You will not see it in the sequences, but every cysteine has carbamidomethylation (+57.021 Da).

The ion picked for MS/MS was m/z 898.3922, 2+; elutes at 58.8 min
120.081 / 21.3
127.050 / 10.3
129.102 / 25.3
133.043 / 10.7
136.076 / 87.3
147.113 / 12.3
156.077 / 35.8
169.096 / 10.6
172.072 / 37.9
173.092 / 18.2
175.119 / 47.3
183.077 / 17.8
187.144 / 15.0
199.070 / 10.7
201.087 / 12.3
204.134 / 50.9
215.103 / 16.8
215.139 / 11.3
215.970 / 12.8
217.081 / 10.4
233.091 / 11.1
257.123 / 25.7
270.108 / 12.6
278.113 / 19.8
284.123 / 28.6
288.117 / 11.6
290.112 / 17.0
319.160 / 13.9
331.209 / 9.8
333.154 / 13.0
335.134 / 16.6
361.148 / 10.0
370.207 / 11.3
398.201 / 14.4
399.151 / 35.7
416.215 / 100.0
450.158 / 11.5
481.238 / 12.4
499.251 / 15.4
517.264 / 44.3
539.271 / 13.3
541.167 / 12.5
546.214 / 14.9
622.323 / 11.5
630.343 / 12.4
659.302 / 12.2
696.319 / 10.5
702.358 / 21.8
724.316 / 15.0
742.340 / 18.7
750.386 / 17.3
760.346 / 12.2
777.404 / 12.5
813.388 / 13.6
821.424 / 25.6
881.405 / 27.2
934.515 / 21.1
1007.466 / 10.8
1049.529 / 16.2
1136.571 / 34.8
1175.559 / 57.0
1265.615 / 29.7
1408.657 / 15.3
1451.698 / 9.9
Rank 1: GNYNGDPADDFLTPDGK - 99%
Chemical formula: C77H110N20O30
Precursor error: +0.1 ppm
Explained intensity: 47%
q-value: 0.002
Source protein: Mucin-2 (Fcgbpl1, E9PVG8)
Protein positions: 196-212
Organism: Mus musculus
Neutral mass: 1794.770 Da
Peak annotations:
120.081 / 21.3 <imm(F)>
127.050 / 10.3 <?>
129.102 / 25.3 <y1-H2O>
133.043 / 10.7 <?>
136.076 / 87.3 <imm(Y)>
147.113 / 12.3 <y1>
156.077 / 35.8 <?>
169.096 / 10.6 <?>
172.072 / 37.9 <b2>
173.092 / 18.2 <?>
175.119 / 47.3 <?>
183.077 / 17.8 <?>
187.144 / 15.0 <?>
199.070 / 10.7 <?>
201.087 / 12.3 <?>
204.134 / 50.9 <y2>
215.103 / 16.8 <?>
215.139 / 11.3 <?>
215.970 / 12.8 <?>
217.081 / 10.4 <?>
233.091 / 11.1 <?>
257.123 / 25.7 <?>
270.108 / 12.6 <int. GDP>
278.113 / 19.8 <?>
284.123 / 28.6 <int. DPA>
288.117 / 11.6 <?>
290.112 / 17.0 <?>
319.160 / 13.9 <y3>
331.209 / 9.8 <?>
333.154 / 13.0 <?>
335.134 / 16.6 <b3>
361.148 / 10.0 <?>
370.207 / 11.3 <?>
398.201 / 14.4 <y4-H2O>
399.151 / 35.7 <int. DPAD>
416.215 / 100.0 <y4>
450.158 / 11.5 <int. YNGD>
481.238 / 12.4 <?>
499.251 / 15.4 <y5-H2O>
517.264 / 44.3 <y5>
539.271 / 13.3 <?>
541.167 / 12.5 <?>
546.214 / 14.9 <?>
622.323 / 11.5 <?>
630.343 / 12.4 <y6>
659.302 / 12.2 <int. PADDFL>
696.319 / 10.5 <?>
702.358 / 21.8 <?>
724.316 / 15.0 <?>
742.340 / 18.7 <?>
750.386 / 17.3 <?>
760.346 / 12.2 <?>
777.404 / 12.5 <y7>
813.388 / 13.6 <?>
821.424 / 25.6 <?>
881.405 / 27.2 <?>
934.515 / 21.1 <?>
1007.466 / 10.8 <y9>
1049.529 / 16.2 <?>
1136.571 / 34.8 <?>
1175.559 / 57.0 <y11>
1265.615 / 29.7 <?>
1408.657 / 15.3 <?>
1451.698 / 9.9 <?>

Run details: The sample was taken from Mus musculus. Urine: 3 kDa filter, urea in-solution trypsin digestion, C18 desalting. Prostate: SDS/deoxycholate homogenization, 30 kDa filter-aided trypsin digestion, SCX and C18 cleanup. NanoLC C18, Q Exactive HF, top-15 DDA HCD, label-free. Conditions of this sample: material: prostate; treatment: untreated; time: 8 weeks. The protein sample was treated with trypsin for digestion. Tandem mass spectra were obtained by HCD.